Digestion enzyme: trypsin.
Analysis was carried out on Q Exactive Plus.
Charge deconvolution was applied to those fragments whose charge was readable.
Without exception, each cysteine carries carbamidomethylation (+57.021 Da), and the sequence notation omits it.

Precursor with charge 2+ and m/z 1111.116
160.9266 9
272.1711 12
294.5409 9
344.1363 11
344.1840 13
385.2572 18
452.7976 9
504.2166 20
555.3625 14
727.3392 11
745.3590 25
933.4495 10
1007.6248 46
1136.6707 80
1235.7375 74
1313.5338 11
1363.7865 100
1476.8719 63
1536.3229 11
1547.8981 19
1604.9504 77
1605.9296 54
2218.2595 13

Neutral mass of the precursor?
2220.217 Da, from (m/z − 1.00728) × 2.

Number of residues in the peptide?
Number of residues: 20.

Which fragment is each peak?
272.1711: y(2), 385.2572: y(3), 555.3625: y(5), 1007.6248: y(9), 1136.6707: y(10), 1235.7375: y(11), 1363.7865: y(12), 1476.8719: y(13), 1547.8981: y(14), 1604.9504: y(15), 504.2166: b(4), 745.3590: b(7), 727.3392: b(7)-H2O, 344.1840: int(TEL)

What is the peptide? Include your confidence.
LCTELGALQVEPLEIAVIPR (firm, 99%)

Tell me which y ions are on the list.
y2, y3, y5, y9, y10, y11, y12, y13, y14 and y15.

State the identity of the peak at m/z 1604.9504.
The signal at m/z 1604.9504 is annotated y(15): the last 15 residues (GALQVEPLEIAVIPR), charge 1+.